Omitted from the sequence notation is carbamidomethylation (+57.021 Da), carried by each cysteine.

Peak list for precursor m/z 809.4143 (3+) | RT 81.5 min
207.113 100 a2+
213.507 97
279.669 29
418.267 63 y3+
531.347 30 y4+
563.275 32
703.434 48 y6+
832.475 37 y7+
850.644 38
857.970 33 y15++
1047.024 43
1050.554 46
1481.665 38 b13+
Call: AYTNFDAERDALNIETAIK[Acetyl]TK, 85%; else other, 15%
Modifications: acetylation on K19
Elemental formula: C106H168N28O37
Mass error: +3.5 ppm
Explained intensity: 55%
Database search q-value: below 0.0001
Order not shown by the fragments: A1-D6, A7-N13, T16-A17, K19-K21

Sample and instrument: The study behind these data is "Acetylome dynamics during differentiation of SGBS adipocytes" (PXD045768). Species of origin: Homo sapiens. The peptides result from digestion with trypsin. Measurements were performed with Q Exactive HF as the instrument.